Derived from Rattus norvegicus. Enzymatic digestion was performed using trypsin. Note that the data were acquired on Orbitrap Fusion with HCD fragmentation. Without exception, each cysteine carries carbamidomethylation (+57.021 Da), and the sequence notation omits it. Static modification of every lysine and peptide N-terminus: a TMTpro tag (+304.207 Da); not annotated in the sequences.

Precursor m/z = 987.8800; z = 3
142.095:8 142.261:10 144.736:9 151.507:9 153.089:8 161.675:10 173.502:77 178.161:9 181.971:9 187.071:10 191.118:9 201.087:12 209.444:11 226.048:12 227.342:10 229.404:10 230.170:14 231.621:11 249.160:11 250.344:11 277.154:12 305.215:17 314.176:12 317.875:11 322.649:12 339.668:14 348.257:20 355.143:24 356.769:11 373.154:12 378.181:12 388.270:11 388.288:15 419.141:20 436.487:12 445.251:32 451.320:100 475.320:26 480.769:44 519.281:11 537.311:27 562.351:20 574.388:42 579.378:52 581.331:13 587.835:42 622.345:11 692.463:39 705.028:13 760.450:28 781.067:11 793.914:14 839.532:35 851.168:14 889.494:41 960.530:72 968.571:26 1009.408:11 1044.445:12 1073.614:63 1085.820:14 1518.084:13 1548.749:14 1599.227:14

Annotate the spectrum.
187.071 → internal GE
201.087 → internal EA
249.160 → internal LY-CO
277.154 → internal LY
305.215 → intact tag
348.257 → a1+
419.141 → internal TSDD
451.320 → y1+
475.320 → b2+
519.281 → internal LYLE
562.351 → y2-NH3+
574.388 → b3+
579.378 → y2+
692.463 → y3+
760.450 → b5+
839.532 → y4+
889.494 → b6+
960.530 → b7+
968.571 → y5+
1073.614 → b8+

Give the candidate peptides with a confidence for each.
AVVGEEALTSDDLLYLEFLQK
Certainty: confident, 99%

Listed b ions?
b2, b3, b5, b6, b7 and b8.

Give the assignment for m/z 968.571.
m/z 968.571 is identified as y5+, representing the last 5 residues (EFLQK), charge 1+.

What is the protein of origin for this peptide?
V-type proton ATPase subunit B, brain isoform (Atp6v1b2, P62815), residues 437 to 457.

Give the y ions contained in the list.
y1, y2, y3, y4 and y5.